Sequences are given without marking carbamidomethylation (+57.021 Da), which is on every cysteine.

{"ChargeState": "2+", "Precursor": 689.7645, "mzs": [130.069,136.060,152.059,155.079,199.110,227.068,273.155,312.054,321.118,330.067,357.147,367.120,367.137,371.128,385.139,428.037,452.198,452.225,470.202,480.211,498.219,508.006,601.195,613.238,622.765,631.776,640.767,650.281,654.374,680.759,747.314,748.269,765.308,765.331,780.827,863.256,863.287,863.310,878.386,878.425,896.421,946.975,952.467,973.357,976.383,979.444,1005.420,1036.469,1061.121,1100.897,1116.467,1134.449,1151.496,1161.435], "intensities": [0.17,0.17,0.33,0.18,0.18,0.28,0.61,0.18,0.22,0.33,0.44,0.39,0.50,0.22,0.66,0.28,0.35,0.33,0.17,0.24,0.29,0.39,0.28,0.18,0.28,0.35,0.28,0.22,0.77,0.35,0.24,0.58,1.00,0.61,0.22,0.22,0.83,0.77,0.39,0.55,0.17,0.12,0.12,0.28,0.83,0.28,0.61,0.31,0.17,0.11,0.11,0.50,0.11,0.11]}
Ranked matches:
- EDGTIDFDDGS(ph)K	very high, 99%
Formula: C53H80N13O28P
Monoisotopic mass: 1377.4973 Da
Explained intensity: 43%
Bonds covered: 6 of 11
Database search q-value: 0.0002
Taxon: Escherichia coli
Precursor neutral mass: 1377.514 Da
Residues the ladder does not order: E1-D2, G3-T4, G10-K12
Peak identities: 371.128 (y3), 601.195 (y5), 748.269 (y6), 863.287 (y7), 976.383 (y8), 1134.449 (y10), 273.155 (y3-H3PO4), 650.281 (y6-H3PO4), 765.308 (y7-H3PO4), 878.386 (y8-H3PO4), 979.444 (y9-H3PO4), 1036.469 (y10-H3PO4), 1151.496 (y11-H3PO4), 227.068 (b2-H2O), 385.139 (b4-H2O), 498.219 (b5-H2O), 613.238 (b6-H2O), 640.767 (prec-H3PO4^2), 680.759 (prec-H2O^2)

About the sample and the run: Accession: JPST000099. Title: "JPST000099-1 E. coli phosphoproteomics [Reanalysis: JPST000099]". Taxon: Escherichia coli. Sample details: extract: phosphopeptide enrichment. Protein cleavage by trypsin. Instrument | TripleTOF 5600.